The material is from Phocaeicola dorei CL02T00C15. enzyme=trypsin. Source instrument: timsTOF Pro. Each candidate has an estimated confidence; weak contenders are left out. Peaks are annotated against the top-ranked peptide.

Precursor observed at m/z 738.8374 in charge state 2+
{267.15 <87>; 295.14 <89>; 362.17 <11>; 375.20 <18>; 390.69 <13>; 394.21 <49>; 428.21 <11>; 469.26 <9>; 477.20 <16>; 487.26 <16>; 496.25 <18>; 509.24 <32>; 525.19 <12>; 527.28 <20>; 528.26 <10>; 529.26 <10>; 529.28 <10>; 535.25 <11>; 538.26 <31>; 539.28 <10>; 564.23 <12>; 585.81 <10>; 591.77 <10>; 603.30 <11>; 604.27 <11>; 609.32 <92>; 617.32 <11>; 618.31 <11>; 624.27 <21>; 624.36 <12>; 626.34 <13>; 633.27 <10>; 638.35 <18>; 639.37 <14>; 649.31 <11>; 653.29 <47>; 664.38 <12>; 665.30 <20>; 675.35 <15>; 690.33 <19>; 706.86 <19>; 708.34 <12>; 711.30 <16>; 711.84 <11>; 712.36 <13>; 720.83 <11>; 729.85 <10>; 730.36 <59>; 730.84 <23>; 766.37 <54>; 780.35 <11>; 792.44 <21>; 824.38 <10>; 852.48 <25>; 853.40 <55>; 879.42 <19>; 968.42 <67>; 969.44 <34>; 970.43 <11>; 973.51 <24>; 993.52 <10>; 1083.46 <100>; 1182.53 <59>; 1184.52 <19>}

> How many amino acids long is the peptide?
A total of 12 residues.

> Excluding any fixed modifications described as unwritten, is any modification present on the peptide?
No reportable modification.

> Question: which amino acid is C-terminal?
R, arginine.

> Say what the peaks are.
1083.46: y9+
295.14: b2+
267.15: a2+
968.42: y8+
1182.53: y10+
853.40: y7+
766.37: y6+
394.21: b3+
653.29: y5+
509.24: b4+
538.26: y4+
624.27: b5+
665.30: y11++
375.20: y3+
711.30: b6+
591.77: y10++
824.38: b7+

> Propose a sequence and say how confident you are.
FFVDDSLDYAER, high, 99%